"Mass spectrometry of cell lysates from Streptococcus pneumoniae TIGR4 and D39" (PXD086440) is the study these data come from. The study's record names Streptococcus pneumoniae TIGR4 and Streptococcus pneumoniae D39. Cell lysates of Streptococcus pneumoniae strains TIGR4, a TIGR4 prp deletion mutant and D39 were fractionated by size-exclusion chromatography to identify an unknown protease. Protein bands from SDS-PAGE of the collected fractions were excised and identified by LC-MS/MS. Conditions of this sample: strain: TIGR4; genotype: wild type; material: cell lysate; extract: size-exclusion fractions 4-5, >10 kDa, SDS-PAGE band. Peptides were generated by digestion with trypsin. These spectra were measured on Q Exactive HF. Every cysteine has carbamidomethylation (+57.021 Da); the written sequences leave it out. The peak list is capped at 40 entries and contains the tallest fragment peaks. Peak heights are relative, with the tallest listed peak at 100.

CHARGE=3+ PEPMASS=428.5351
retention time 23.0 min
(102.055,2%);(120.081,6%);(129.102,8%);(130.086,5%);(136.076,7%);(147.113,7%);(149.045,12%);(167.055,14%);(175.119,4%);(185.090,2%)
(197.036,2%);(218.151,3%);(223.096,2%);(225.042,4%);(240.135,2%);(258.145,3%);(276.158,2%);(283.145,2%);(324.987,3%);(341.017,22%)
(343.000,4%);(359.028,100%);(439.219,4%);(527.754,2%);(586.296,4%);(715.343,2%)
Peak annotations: 147.113 (y1) | 276.158 (y2) | 439.219 (y3) | 586.296 (y4) | 715.343 (y5) | 129.102 (y1-H2O) | 130.086 (y1-NH3) | 258.145 (y2-H2O) | 527.754 (y8-NH3^2) | 185.090 (a2) | 102.055 (imm E) | 120.081 (imm F) | 136.076 (imm Y)
Putative IDs:
1. DPNNKEFYEK (prob. 0.99)
Mods: none; Formula: C57H82N14O20; Calculated monoisotopic mass: 1282.5830 Da; Bond coverage: 5 of 9; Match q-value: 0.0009; Protein match: Manganese ABC transporter substrate-binding lipoprotein PsaA (psaA, P0A4G2); Precursor neutral mass: 1282.583 Da; Order not shown by the fragments: D1-K5